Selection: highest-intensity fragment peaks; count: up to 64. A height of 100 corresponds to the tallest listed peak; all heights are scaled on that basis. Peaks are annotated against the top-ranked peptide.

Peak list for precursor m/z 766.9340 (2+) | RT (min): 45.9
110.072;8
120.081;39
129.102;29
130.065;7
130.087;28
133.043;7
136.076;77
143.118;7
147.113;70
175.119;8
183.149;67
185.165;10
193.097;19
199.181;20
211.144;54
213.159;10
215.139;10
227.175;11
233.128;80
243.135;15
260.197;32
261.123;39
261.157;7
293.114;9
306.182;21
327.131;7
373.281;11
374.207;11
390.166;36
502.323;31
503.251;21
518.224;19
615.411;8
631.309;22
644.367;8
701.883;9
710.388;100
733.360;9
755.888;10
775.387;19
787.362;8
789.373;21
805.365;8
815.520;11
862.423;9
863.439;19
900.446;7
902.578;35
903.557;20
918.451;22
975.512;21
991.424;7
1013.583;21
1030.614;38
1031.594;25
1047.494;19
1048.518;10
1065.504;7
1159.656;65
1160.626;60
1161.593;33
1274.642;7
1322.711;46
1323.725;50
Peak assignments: 147.113 is y1, 260.197 is y2, 373.281 is y3, 502.323 is y4, 615.411 is y5, 815.520 is y7, 1030.614 is y9, 1159.656 is y10, 1322.711 is y11, 710.388 is y12(2+), 211.144 is b2, 374.207 is b3, 503.251 is b4, 631.309 is b5, 805.365 is b7, 918.451 is b8, 129.102 is y1-H2O, 130.087 is y1-NH3, 1013.583 is y9-NH3, 701.883 is y12-NH3(2+), 787.362 is b7-H2O, 900.446 is b8-H2O, 183.149 is a2, 199.181 is int(LL-CO), 215.139 is int(LE-CO), 227.175 is int(LL), 233.128 is int(PY-CO), 243.135 is int(LE), 261.123 is int(PY), 293.114 is int(YE), 390.166 is int(PYE), 518.224 is int(PYEQ), 136.076 is immonium Y, 1323.725 is y11 isotope
Sequence: LPYEQSSLLELIK
Confidence in the match: almost certain, 99%
Lower-ranked matches: none
Mods: none
Chemical formula: C71H117N15O22
Monoisotopic mass: 1531.8498 Da
Precursor mass error: +2.4 ppm
Explained intensity: 69%
Bond coverage: 12 of 12
From protein: WASH complex subunit 4 (WASHC4, Q2M389)
Organism: Homo sapiens
Observed mass: 1531.853 Da

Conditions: Material from Homo sapiens was analysed. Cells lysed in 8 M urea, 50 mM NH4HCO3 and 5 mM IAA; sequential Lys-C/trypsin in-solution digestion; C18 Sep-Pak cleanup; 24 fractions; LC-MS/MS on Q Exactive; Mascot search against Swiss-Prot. Recorded for this sample: run type: fraction series; strain: MHCC97H; material: cells; health: hepatocellular carcinoma; method: Q Exactive, data-dependent LC-MS/MS; fraction: fraction 12. MS/MS fragmentation: HCD.